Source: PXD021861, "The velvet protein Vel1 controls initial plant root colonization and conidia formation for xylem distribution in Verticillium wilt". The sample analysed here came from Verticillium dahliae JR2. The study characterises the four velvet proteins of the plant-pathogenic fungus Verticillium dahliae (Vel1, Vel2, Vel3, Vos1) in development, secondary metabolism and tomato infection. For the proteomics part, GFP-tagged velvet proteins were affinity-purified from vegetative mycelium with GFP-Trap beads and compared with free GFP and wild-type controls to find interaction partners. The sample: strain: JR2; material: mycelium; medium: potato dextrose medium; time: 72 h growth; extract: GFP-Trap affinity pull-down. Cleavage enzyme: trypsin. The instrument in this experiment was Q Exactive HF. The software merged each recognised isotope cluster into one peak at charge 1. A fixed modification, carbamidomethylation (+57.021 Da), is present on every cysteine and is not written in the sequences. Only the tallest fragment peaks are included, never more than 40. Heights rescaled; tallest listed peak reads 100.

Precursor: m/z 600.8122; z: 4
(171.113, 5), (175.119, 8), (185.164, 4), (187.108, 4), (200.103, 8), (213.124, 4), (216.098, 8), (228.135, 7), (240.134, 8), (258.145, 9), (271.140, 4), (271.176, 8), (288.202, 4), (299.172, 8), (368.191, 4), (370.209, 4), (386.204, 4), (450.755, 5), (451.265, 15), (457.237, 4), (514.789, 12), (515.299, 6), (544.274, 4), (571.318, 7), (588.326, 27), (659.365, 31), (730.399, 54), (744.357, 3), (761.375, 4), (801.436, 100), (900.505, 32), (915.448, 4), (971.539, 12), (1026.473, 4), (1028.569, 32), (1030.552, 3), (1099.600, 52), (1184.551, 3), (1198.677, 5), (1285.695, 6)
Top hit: GVTNSAEKQEASVAGAVAAAHYIR (0.99)
PTMs: none
Elemental formula: C102H166N32O35
Theoretical neutral mass: 2399.2193 Da
Mass error: +0.1 ppm
Explained intensity: 92%
Bond coverage: 15 of 23
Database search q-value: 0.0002
Protein match: Fructose-bisphosphate aldolase (BJF96_g46, A0A2J8D910)
Organism: Verticillium dahliae
Measured neutral mass: 2399.220 Da
Annotation:
(171.113, 5) "int(VA)", (175.119, 8) "y1", (185.164, 4) "unassigned", (187.108, 4) "int(SV)", (200.103, 8) "int(AGA)", (213.124, 4) "unassigned", (216.098, 8) "int(TN)", (228.135, 7) "int(VAG)", (240.134, 8) "b3-H2O", (258.145, 9) "b3", (271.140, 4) "unassigned", (271.176, 8) "y2-NH3", (288.202, 4) "y2", (299.172, 8) "int(VAGA)", (368.191, 4) "int(EKQ-H2O)", (370.209, 4) "unassigned", (386.204, 4) "int(EKQ)", (450.755, 5) "y8^2", (451.265, 15) "y3", (457.237, 4) "int(AEKQ)", (514.789, 12) "y10^2", (515.299, 6) "unassigned", (544.274, 4) "unassigned", (571.318, 7) "unassigned", (588.326, 27) "y4", (659.365, 31) "y5", (730.399, 54) "y6", (744.357, 3) "unassigned", (761.375, 4) "unassigned", (801.436, 100) "y7", (900.505, 32) "y8", (915.448, 4) "b9", (971.539, 12) "y9", (1026.473, 4) "b10-H2O", (1028.569, 32) "y10", (1030.552, 3) "unassigned", (1099.600, 52) "y11", (1184.551, 3) "b12-H2O", (1198.677, 5) "y12", (1285.695, 6) "y13"